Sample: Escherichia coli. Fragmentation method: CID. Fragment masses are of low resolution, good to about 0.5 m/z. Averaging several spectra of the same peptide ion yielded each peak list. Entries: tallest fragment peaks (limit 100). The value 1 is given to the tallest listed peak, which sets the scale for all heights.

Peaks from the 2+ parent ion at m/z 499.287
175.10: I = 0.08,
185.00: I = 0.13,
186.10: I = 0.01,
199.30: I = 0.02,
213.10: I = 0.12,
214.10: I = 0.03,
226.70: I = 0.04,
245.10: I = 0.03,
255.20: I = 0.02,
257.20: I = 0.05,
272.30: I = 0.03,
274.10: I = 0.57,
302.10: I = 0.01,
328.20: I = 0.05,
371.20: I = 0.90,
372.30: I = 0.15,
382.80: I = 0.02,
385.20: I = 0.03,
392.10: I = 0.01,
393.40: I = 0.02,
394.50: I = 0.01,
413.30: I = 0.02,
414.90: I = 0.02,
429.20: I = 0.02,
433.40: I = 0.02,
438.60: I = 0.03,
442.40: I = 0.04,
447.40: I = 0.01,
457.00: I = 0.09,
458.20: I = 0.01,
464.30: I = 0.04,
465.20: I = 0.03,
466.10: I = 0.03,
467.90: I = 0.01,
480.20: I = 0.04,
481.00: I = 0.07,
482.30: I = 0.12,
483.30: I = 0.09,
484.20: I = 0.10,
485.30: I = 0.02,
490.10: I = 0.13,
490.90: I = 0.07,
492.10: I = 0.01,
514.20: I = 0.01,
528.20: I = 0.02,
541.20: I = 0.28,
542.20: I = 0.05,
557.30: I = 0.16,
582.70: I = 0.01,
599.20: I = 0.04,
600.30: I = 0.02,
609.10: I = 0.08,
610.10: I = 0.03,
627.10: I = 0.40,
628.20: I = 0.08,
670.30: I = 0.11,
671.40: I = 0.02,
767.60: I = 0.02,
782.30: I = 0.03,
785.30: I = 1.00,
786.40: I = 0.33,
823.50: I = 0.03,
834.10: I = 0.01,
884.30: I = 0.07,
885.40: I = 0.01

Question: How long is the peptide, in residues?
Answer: 9 residues.

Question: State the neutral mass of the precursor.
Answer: With 1.00728 as the proton mass, (m/z − 1.00728) × 2 = 996.559 Da.

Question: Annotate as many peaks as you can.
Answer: 175.10 = y1, 274.10 = y2, 371.20 = y3, 484.20 = y4, 541.20 = y5, 670.30 = y6, 785.30 = y7, 884.30 = y8, 213.10 = b2, 328.20 = b3, 457.00 = b4, 627.10 = b6, 823.50 = b8, 257.20 = y2-NH3, 609.10 = b6-H2O, 185.00 = a2, 599.20 = a6, 490.10 = prec-H2O²⁺, 372.30 = y3 13C, 485.30 = y4 13C, 542.20 = y5 13C, 610.10 = b6-H2O 13C, 628.20 = b6 13C, 671.40 = y6 13C, 786.40 = y7 13C, 885.40 = y8 13C

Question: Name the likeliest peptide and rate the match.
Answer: LVDEGIPVR
P(correct): 0.99

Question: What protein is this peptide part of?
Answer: 2-oxoglutarate dehydrogenase E1 component (sucA, P0AFG3), residues 604 to 612.